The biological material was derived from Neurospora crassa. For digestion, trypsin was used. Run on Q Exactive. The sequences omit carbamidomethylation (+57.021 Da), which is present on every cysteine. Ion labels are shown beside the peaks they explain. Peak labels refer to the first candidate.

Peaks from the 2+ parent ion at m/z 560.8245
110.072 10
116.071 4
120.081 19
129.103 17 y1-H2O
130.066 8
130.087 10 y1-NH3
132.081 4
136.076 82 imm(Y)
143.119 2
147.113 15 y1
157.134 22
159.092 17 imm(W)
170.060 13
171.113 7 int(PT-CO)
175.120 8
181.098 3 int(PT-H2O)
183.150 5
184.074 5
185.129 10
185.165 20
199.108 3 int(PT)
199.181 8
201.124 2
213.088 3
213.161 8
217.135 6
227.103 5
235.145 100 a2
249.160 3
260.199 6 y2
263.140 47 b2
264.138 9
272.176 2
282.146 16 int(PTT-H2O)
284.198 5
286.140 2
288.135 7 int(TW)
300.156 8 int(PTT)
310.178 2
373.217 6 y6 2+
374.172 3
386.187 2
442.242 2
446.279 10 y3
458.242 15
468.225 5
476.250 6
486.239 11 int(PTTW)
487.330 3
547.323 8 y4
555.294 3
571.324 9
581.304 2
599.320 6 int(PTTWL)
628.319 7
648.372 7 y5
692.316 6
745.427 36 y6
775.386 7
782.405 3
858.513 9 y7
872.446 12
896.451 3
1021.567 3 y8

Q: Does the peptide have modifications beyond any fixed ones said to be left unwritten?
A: Nope.

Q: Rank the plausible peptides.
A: VYLPTTWLK, probability 99%

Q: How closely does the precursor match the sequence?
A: Theoretical m/z 560.8237; mass error +1.4 ppm.